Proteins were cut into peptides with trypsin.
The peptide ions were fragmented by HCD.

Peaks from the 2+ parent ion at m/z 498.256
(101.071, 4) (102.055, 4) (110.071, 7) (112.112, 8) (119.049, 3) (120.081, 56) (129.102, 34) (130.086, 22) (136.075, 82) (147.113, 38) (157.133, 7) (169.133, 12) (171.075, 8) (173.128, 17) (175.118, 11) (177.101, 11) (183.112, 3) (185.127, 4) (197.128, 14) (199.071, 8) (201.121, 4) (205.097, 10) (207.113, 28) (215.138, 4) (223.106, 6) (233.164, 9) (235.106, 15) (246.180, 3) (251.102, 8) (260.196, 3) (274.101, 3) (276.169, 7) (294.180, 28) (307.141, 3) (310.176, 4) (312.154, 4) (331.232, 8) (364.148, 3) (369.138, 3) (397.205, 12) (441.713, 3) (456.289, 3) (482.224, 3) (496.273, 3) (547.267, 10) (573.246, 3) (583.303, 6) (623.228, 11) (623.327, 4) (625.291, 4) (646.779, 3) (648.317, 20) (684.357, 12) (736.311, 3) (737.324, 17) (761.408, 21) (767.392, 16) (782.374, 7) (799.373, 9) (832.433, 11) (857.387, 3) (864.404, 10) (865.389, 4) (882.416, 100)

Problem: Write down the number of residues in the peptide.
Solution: 9 residues long.

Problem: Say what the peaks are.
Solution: y1 at 147.113; y2 at 260.196; y3 at 331.232; y7 at 767.392; y8 at 882.416; y8++ at 441.713; b7 at 736.311; y1-H2O at 129.102; y1-NH3 at 130.086; y8-H2O at 864.404; y8-NH3 at 865.389; a2 at 201.121; internal-YEA at 364.148; Imm-E at 102.055; Imm-Y at 136.075

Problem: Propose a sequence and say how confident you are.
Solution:
1. LN[+0.9840]GSYEALK	good

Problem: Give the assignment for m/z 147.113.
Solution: At m/z 147.113: y1, corresponding to the last residue (K), charge 1+.

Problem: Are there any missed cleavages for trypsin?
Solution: No missed cleavages.

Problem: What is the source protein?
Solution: Calpain-9 (CAPN9, O14815), residues 180 to 188.

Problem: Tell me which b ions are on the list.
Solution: b7.